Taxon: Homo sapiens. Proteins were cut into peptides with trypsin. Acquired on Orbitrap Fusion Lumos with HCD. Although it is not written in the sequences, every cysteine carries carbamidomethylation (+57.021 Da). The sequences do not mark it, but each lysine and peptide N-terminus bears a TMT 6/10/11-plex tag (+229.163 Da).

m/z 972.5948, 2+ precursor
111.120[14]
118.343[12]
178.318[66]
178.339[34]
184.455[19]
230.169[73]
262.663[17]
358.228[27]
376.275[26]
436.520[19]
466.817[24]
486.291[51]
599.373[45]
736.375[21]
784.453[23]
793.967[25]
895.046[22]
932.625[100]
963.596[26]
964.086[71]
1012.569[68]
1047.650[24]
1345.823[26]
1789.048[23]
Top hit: QQIANLDKQAK
Reliability: firm, 99%
Lower-ranked matches: n/a
Mods: only the fixed ones; Chemical formula: C77[13C]12H153N20[15N]3O24; Precursor error: -1.1 ppm; Bonds covered: 7 of 10; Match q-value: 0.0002; Protein's organism: Homo sapiens; Order taken from the database: A4-N5, K8-A10
Peak identities:
230.17 → tag ion
358.23 → b1+
376.28 → y1+
486.29 → b2+
599.37 → b3+
784.45 → b5+
932.63 → y4+
963.60 → precursor-H2O++
964.09 → precursor-NH3++
1012.57 → b7+
1047.65 → y5+
1345.82 → y8+